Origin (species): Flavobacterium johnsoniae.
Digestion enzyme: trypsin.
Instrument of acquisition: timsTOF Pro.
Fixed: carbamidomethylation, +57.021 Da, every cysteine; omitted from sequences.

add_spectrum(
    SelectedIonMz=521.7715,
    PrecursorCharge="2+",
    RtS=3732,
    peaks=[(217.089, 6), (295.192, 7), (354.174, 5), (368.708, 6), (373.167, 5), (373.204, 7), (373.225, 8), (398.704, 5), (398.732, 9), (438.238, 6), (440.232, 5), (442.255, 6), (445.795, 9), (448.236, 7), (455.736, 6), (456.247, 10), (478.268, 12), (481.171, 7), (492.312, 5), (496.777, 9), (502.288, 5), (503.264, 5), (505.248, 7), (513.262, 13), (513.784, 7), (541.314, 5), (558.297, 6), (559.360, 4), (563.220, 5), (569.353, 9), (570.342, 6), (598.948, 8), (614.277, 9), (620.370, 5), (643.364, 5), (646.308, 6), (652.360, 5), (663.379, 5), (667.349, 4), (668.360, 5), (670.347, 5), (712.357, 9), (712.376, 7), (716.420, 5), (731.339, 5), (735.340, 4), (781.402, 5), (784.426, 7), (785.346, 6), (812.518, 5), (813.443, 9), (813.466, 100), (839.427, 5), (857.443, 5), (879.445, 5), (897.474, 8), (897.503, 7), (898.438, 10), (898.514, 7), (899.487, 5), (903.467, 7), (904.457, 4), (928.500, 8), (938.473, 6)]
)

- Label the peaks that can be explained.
  569.353 → y4
716.420 → y5 +F
813.466 → y6 +P
928.500 → y7 +D
455.736 → y7-H2O++
731.339 → b6-H2O
513.262 → p-NH3++
373.225 → internal-PFK

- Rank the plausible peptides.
  NDPFKFFK, probability 95%

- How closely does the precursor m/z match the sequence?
  The calculated m/z equals 521.7715; accordingly, the error equals +0.1 ppm.

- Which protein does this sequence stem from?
  SusC-like TonB-dependent receptor (Fjoh_0403, A5FMY7), residues 351 to 358.

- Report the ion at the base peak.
  That's y6 at m/z 813.466, in other words the last 6 residues (PFKFFK), charge 1+.